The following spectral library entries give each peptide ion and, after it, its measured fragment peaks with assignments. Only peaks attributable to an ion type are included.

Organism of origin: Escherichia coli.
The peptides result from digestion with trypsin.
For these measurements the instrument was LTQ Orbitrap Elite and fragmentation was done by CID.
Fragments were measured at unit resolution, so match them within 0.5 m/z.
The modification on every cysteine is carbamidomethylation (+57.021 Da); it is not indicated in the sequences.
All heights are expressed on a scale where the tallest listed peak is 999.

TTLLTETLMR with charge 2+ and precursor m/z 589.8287
185.09	84	b2-H2O
203.11	89	b2
298.05	470	b3-H2O
306.12	265	y2
316.14	226	b3
325.25	62	y5²⁺
401.20	99	a4 or y3-H2O
411.15	95	b4-H2O
419.31	140	y3
429.16	320	b4
489.27	95	y8²⁺
502.19	90	y4-H2O or a5
520.26	205	y4
521.32	55	y4 iso1
530.31	137	b5
580.79	304	precursor-H2O²⁺
649.35	323	y5
659.34	85	b6
750.33	999	y6
751.23	158	y6 iso1
855.59	65	b8-H2O
863.36	363	y7
864.43	60	y7 iso1
976.48	325	y8
977.66	98	y8 iso1
Reliability: 0.99

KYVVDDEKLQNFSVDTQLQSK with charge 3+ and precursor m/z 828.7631
275.14	209	b2-NH3
425.16	324	b7²⁺
473.28	228	b4-NH3
475.28	499	y4
490.39	415	b4
603.41	198	y5
605.40	506	b5
704.28	703	y6
705.47	299	y6 iso1
819.36	801	y7
820.47	518	y7 iso1
849.51	183	b7
918.43	456	y8
941.42	211	b16²⁺
1005.42	999	y9
1006.40	689	y9 iso1
1090.58	249	b9
1097.04	177	y19²⁺
1152.71	296	y10
1266.49	216	y11
1394.71	202	y12
Reliability: 0.99